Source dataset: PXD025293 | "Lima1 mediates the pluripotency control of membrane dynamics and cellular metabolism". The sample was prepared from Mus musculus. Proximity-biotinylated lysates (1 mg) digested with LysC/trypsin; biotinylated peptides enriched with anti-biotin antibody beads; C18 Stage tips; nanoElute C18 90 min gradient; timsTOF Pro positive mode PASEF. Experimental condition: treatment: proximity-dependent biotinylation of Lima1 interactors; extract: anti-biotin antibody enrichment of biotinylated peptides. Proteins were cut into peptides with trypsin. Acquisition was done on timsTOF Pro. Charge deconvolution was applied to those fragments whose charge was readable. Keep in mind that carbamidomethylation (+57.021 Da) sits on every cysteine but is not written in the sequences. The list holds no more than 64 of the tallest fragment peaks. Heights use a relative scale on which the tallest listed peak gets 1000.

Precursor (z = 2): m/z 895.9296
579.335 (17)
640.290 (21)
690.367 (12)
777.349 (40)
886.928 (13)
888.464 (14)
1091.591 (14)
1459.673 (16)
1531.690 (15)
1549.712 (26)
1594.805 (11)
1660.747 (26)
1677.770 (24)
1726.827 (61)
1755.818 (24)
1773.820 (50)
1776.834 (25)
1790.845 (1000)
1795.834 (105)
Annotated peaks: y4+ (640.290) | y5+ (777.349) | y12+ (1549.712) | y13+ (1677.770) | y12-H2O+ (1531.690) | y13-NH3+ (1660.747) | p-H2O++ (886.928) | p+ (1790.845)
Best candidate: IQQTDDSLIHFCWK
Chance of being right: 90%
Modified residues: only the fixed ones | Monoisotopic mass: 1789.8458 Da | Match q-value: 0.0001 | Measured neutral mass: 1789.845 Da | Stretches of unproven order: Q3-I9, F11-K14